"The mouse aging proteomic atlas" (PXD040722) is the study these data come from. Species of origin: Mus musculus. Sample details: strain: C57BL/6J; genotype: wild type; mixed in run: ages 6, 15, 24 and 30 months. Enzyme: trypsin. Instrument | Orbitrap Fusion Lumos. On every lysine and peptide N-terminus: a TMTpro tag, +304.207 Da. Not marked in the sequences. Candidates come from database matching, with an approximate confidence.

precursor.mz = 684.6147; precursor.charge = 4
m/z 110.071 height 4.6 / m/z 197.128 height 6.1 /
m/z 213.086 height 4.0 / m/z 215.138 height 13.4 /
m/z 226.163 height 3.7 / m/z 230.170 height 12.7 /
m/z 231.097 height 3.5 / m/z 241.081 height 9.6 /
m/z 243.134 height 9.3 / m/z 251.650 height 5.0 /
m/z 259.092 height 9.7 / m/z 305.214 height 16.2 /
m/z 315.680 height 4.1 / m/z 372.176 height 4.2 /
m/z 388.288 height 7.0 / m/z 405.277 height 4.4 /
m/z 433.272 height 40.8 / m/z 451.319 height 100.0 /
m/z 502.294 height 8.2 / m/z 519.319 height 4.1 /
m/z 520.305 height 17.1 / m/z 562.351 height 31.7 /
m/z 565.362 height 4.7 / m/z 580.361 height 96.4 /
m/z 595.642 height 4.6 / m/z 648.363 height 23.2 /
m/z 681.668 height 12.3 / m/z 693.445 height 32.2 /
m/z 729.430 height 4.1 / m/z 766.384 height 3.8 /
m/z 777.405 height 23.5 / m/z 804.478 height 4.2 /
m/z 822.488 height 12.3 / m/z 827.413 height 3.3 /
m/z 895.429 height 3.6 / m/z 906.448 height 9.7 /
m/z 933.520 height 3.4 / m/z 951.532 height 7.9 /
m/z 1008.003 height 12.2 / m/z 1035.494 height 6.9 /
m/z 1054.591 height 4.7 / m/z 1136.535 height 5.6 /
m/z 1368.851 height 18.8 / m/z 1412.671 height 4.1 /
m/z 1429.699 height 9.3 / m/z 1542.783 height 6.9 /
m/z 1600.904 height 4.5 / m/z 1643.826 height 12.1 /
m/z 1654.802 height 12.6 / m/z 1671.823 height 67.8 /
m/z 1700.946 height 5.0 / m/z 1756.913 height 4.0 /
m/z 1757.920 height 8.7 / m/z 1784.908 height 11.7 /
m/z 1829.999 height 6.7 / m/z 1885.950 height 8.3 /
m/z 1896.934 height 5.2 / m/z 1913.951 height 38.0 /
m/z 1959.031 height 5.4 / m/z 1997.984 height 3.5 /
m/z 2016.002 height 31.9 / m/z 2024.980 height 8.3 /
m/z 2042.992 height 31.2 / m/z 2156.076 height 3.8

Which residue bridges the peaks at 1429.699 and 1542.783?
They sit 113.084 apart, and that matches leucine or isoleucine (L/I) (residue mass 113.084).

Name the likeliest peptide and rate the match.
1) QSQEEETHRLEIEELEK: confident

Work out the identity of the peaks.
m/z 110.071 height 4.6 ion imm(H) / m/z 197.128 height 6.1 ion none /
m/z 213.086 height 4.0 ion ET-H2O internal / m/z 215.138 height 13.4 ion LE-CO internal /
m/z 226.163 height 3.7 ion y1++ / m/z 230.170 height 12.7 ion none /
m/z 231.097 height 3.5 ion ET internal / m/z 241.081 height 9.6 ion EE-H2O internal /
m/z 243.134 height 9.3 ion LE internal / m/z 251.650 height 5.0 ion none /
m/z 259.092 height 9.7 ion EE internal / m/z 305.214 height 16.2 ion whole tag /
m/z 315.680 height 4.1 ion none / m/z 372.176 height 4.2 ion EIE internal /
m/z 388.288 height 7.0 ion none / m/z 405.277 height 4.4 ion a1+ /
m/z 433.272 height 40.8 ion b1+ / m/z 451.319 height 100.0 ion y1+ /
m/z 502.294 height 8.2 ion b2-H2O+ / m/z 519.319 height 4.1 ion none /
m/z 520.305 height 17.1 ion b2+ / m/z 562.351 height 31.7 ion y2-H2O+ /
m/z 565.362 height 4.7 ion none / m/z 580.361 height 96.4 ion y2+ /
m/z 595.642 height 4.6 ion b12+++ / m/z 648.363 height 23.2 ion b3+ /
m/z 681.668 height 12.3 ion b14+++ / m/z 693.445 height 32.2 ion y3+ /
m/z 729.430 height 4.1 ion none / m/z 766.384 height 3.8 ion none /
m/z 777.405 height 23.5 ion b4+ / m/z 804.478 height 4.2 ion y4-H2O+ /
m/z 822.488 height 12.3 ion y4+ / m/z 827.413 height 3.3 ion b11-H2O++ /
m/z 895.429 height 3.6 ion none / m/z 906.448 height 9.7 ion b5+ /
m/z 933.520 height 3.4 ion y5-H2O+ / m/z 951.532 height 7.9 ion y5+ /
m/z 1008.003 height 12.2 ion none / m/z 1035.494 height 6.9 ion b6+ /
m/z 1054.591 height 4.7 ion none / m/z 1136.535 height 5.6 ion b7+ /
m/z 1368.851 height 18.8 ion none / m/z 1412.671 height 4.1 ion b9-NH3+ /
m/z 1429.699 height 9.3 ion b9+ / m/z 1542.783 height 6.9 ion b10+ /
m/z 1600.904 height 4.5 ion none / m/z 1643.826 height 12.1 ion a11+ /
m/z 1654.802 height 12.6 ion b11-NH3+ / m/z 1671.823 height 67.8 ion b11+ /
m/z 1700.946 height 5.0 ion y11+ / m/z 1756.913 height 4.0 ion a12+ /
m/z 1757.920 height 8.7 ion none / m/z 1784.908 height 11.7 ion b12+ /
m/z 1829.999 height 6.7 ion y12+ / m/z 1885.950 height 8.3 ion a13+ /
m/z 1896.934 height 5.2 ion b13-NH3+ / m/z 1913.951 height 38.0 ion b13+ /
m/z 1959.031 height 5.4 ion y13+ / m/z 1997.984 height 3.5 ion none /
m/z 2016.002 height 31.9 ion none / m/z 2024.980 height 8.3 ion b14-H2O+ /
m/z 2042.992 height 31.2 ion b14+ / m/z 2156.076 height 3.8 ion b15+

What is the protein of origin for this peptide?
Titin (Ttn, A2ASS6), residues 9503 to 9519.

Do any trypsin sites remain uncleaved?
Uncut after R9; total 1.

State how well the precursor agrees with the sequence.
Using the theoretical m/z of 684.6140, one obtains an error of +1.0 ppm.

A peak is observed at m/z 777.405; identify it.
Peak at m/z 777.405, assigned b4+: the first 4 residues (QSQE), charge 1+.